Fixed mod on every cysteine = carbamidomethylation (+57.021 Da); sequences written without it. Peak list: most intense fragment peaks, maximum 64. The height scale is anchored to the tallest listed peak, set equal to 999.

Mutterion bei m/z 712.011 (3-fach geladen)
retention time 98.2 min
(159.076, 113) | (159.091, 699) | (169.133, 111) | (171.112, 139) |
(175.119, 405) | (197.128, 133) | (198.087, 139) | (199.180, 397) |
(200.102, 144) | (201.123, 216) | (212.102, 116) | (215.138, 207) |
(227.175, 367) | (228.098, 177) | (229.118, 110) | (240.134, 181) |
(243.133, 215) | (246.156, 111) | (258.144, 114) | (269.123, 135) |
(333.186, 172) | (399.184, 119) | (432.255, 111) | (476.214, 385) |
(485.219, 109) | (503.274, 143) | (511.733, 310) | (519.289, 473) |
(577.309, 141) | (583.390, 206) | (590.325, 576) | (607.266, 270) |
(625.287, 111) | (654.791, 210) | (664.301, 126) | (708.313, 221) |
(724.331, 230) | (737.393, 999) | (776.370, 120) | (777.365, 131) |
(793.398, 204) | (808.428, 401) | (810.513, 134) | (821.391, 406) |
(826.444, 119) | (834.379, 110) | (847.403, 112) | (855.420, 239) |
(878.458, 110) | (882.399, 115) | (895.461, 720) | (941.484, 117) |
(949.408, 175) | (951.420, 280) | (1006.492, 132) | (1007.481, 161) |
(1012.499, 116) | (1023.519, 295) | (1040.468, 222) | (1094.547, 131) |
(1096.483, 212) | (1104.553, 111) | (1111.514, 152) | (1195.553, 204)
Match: VPDSPPMSASAAQSAFASVSAR
Chance of being right: 99%
Elemental formula: C90H144N26O32S
Calculated monoisotopic mass: 2133.0161 Da
Share of listed intensity explained: 45%
Protein: Peptidase, M48 family (SPO0939, Q5LUW3)
Order taken from the database: V1-P2, D3-S4, P5-M7, S8-A9, S10-A11
Marked peaks: 159.076 [internal SA]; 169.133 [a2]; 175.119 [y1]; 197.128 [b2]; 200.102 [internal AQ]; 240.134 [internal ASV-H2O]; 246.156 [y2]; 258.144 [internal ASV]; 333.186 [y3]; 399.184 [b4]; 432.255 [y4]; 519.289 [y5]; 590.325 [y6]; 724.331 [b7]; 737.393 [y7]; 808.428 [y8]; 882.399 [b9]; 895.461 [y9]; 951.420 [b10-H2O]; 1006.492 [y10-NH3]; 1023.519 [y10]; 1040.468 [b11]; 1094.547 [y11]; 1111.514 [b12]

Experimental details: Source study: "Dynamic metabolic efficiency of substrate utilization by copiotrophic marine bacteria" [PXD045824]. Organisms in this study: Alteromonas macleodii and Ruegeria pomeroyi DSS-3. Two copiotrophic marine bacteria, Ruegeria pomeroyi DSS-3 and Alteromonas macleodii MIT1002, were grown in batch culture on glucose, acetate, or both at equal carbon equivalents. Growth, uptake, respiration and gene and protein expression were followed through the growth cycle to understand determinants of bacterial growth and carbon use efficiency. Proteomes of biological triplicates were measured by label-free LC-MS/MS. The sample was digested using trypsin. Instrument used: Orbitrap Fusion.